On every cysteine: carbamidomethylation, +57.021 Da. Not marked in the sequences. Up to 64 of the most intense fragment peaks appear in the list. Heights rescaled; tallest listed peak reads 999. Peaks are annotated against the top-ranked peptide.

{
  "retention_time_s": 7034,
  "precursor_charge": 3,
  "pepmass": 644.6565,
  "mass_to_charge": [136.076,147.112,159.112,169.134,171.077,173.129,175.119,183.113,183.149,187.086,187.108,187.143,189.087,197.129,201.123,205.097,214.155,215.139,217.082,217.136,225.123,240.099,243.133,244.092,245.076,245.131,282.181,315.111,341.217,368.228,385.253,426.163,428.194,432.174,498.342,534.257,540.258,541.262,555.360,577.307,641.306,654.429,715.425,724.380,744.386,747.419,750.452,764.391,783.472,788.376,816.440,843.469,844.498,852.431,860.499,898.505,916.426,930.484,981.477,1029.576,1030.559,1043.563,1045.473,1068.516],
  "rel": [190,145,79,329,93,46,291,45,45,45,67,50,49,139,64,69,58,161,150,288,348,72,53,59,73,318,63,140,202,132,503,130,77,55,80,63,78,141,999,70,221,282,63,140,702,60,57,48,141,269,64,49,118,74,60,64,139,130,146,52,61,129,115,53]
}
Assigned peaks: 175.119: y1+, 385.253: y3+, 498.342: y4+, 555.360: y5+, 654.429: y6+, 783.472: y7+, 898.505: y8+, 189.087: b2+, 432.174: b4+, 368.228: y3-NH3+, 171.077: b2-H2O+
What it could be:
1. STQDLSDVSTDEVGIPLR - 0.99
Modified residues: none
Formula: C80H134N22O33
Monoisotopic mass: 1930.9484 Da
Precursor mass error: -0.4 ppm
Share of listed intensity explained: 29%
Cleavages seen: 9 of 17
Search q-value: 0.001
Neutral mass: 1930.948 Da
Residues the ladder does not order: S1-T2, Q3-D4, L5-T10, P16-L17

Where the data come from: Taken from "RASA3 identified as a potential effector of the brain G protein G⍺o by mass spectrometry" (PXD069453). This one is from Mus musculus. Recorded for this sample: material: whole brain lysate immunoprecipitate; treatment: control IgG IP; extract: gel plug in-gel tryptic digest. The peptides result from digestion with trypsin. Acquired on Q Exactive Plus with HCD.